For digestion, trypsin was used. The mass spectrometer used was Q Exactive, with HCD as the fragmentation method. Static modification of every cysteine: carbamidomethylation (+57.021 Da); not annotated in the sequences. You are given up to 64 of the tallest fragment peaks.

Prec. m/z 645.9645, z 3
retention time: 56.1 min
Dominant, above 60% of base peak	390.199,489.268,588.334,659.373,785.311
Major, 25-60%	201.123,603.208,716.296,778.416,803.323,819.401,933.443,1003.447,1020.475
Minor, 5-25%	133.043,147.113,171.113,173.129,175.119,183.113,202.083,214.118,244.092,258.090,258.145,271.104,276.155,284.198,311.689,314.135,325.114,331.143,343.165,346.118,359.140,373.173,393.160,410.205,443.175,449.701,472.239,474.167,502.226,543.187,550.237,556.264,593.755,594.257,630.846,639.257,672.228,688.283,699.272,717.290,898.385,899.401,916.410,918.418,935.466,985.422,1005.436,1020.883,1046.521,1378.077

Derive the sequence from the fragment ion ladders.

The precursor appears at m/z 645.9645 with charge 3+; its neutral mass is 1934.872 Da.

y fragments, read from the C-terminus, starting with one water and one proton (19.018):
y1 147.113: +128.095 = K
y2 276.155: +129.042 = E
y3 390.199: +114.044 = N
y4 489.268: +99.069 = V
y5 588.334: +99.066 = V
y6 659.373: +71.039 = A
y7 819.401: +160.028 = C(+57.02)
y8 933.443: +114.042 = N
y9 1020.475: +87.032 = S
MH+ - last y ion: 915.40 = a gap of unknown composition

From the N-terminus, the b series, with one proton (1.007) as its origin:
b2 258.090: +257.083 = perhaps C(+57.02) + P, or E + Q (order unknown)
b3 359.140: +101.050 = T
b4 474.167: +115.027 = D
b5 603.208: +129.041 = E
b6 716.296: +113.088 = L/I
b7 803.323: +87.027 = S
b8 916.410: +113.087 = L/I
b9 1003.447: +87.037 = S

Result: [gap 257.083]TDELSLSNCAVVNEK, incomplete where a mass is shown. L is written for L/I.

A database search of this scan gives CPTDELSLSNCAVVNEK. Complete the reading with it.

257.083 = C(+57.02)P (calculated 257.083)
Its calculated mass is 1934.871 Da, and the precursor gives 1934.872.

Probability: 0.98
Fragment assignments:
- 147.113: y1
- 276.155: y2
- 390.199: y3
- 489.268: y4
- 588.334: y5
- 659.373: y6
- 819.401: y7
- 410.205: y7^2+
- 933.443: y8
- 1020.475: y9
- 258.090: b2
- 359.140: b3
- 474.167: b4
- 603.208: b5
- 716.296: b6
- 803.323: b7
- 916.410: b8
- 1003.447: b9
- 258.145: y2-H2O
- 373.173: y3-NH3
- 472.239: y4-NH3
- 502.226: y9-NH3^2+
- 785.311: b7-H2O
- 898.385: b8-H2O
- 985.422: b9-H2O
- 133.043: a1
- 331.143: a3
- 171.113: internal-AV
- 173.129: internal-LS-CO
- 183.113: internal-LS-H2O
- 201.123: internal-LS
- 202.083: internal-SN
- 214.118: internal-VN
- 244.092: internal-NE
- 314.135: internal-PTD
- 346.118: internal-NCA
- 443.175: internal-PTDE
- 556.264: internal-PTDEL